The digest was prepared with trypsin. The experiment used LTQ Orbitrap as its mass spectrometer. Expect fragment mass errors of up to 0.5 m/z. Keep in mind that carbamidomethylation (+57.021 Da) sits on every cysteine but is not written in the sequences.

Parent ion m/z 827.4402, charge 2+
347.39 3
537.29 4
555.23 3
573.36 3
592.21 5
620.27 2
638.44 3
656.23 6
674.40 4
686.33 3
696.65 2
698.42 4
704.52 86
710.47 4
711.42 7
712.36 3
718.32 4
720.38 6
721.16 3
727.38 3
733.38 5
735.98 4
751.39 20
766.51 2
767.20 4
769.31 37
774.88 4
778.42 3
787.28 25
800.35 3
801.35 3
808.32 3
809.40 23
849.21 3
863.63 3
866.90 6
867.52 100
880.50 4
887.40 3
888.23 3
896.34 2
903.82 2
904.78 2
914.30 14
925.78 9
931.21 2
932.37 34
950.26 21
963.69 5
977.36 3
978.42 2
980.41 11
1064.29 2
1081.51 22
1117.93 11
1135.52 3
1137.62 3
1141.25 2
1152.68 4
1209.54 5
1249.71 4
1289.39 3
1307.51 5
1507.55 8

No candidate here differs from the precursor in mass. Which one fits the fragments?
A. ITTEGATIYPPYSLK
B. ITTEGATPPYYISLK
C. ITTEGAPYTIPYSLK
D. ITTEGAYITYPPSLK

Option A.

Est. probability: 0.99
Ions assigned:
b6-H2O: 555.23
b7-H2O: 656.23
y6-H2O: 686.33
y6: 704.52
y13^2: 720.38
b8-H2O: 769.31
b8: 787.28
y7: 867.52
b9-H2O: 932.37
b9: 950.26
y8: 980.41
y9: 1081.51
y10-NH3: 1135.52
y11: 1209.54
b12: 1307.51
b14: 1507.55